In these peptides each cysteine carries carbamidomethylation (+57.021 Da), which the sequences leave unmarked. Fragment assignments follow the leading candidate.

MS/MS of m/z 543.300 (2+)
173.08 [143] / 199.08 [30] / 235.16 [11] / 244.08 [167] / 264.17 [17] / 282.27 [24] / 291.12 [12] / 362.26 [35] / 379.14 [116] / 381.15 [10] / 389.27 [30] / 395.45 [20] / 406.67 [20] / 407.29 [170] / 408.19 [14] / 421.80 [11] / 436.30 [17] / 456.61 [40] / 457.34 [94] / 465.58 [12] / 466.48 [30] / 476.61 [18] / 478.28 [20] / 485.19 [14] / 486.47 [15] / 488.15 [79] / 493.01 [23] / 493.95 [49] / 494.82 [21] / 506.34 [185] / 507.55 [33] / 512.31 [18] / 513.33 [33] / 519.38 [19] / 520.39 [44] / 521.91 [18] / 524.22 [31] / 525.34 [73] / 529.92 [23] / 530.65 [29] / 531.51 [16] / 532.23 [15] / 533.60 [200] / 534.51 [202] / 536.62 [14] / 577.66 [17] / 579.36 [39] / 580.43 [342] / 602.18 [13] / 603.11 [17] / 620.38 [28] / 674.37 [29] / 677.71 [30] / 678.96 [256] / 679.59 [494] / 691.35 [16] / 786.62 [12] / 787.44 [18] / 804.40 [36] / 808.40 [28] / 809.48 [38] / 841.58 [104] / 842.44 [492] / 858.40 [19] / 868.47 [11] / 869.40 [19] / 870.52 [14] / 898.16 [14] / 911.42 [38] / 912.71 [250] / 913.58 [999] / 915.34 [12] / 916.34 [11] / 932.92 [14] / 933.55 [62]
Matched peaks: 282.27 -> y2, 395.45 -> y3, 466.48 -> y4, 580.43 -> y5, 679.59 -> y6, 842.44 -> y7, 913.58 -> y8, 457.34 -> y8++, 493.01 -> y9++, 173.08 -> b2, 244.08 -> b3, 407.29 -> b4, 506.34 -> b5, 620.38 -> b6, 804.40 -> b8, 933.55 -> b9, 389.27 -> b4-H2O, 674.37 -> b7-NH3, 379.14 -> a4, 534.51 -> precursor-H2O++, 408.19 -> b4 13C
Interpretation: TAAYVNAIEK(+6.02)
Estimated probability: 99%
Close rivals: none in contention
Monoisotopic mass: 1084.5860 Da
Matched intensity: 65%
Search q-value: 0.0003
Source protein: Glutamate dehydrogenase 1, mitochondrial (Glud1, P26443)
Protein positions: 536-545
Residues the ladder does not order: none

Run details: Derived from Mus musculus. Sample details: strain: TtT/GF; material: cultured cells; silac mix: vehicle (light) and SB431542 TGFβ receptor I inhibitor (heavy); fraction: fraction 10. The peptides come from proteins digested with trypsin. These spectra were measured on LTQ Orbitrap. Fragment m/z values are accurate only to about 0.5.